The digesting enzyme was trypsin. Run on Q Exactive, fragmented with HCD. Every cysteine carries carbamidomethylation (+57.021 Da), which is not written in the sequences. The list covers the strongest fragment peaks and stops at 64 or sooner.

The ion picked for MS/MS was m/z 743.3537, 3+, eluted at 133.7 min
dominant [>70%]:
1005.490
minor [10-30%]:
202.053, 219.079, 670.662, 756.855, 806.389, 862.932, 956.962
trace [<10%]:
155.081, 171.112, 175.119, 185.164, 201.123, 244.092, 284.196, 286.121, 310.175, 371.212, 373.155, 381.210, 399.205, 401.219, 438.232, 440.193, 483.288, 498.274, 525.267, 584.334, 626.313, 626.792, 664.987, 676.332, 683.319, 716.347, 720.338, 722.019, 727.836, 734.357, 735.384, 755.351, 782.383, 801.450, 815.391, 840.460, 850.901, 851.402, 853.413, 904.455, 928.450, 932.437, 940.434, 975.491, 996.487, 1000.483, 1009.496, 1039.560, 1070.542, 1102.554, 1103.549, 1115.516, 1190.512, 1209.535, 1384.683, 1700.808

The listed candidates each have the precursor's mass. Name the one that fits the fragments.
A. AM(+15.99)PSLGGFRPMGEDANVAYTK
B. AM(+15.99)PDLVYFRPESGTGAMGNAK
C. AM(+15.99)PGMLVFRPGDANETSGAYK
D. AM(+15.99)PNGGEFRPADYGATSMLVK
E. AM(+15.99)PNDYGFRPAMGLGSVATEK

Candidate C. The number of matched b and y ions is 3 for A, 4 for B, 18 for C, 3 for D and 3 for E.

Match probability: 0.99
Fragment ions: 155.081 -> b2-64, 219.079 -> b2, 244.092 -> int. NE, 286.121 -> int. PGM, 310.175 -> y2, 373.155 -> b4, 381.210 -> y3, 399.205 -> int. PGML, 401.219 -> int. GMLV, 438.232 -> y4, 440.193 -> b5-64, 498.274 -> int. PGMLV, 525.267 -> y5, 626.313 -> y6, 670.662 -> y19^3+, 683.319 -> y13^2+, 716.347 -> b7, 722.019 -> parent-64^3+, 755.351 -> y7, 756.855 -> y14^2+, 806.389 -> y15^2+, 862.932 -> y16^2+, 928.450 -> y17^2+, 940.434 -> y9, 956.962 -> y18^2+, 996.487 -> y19-18^2+, 1005.490 -> y19^2+, 1209.535 -> y12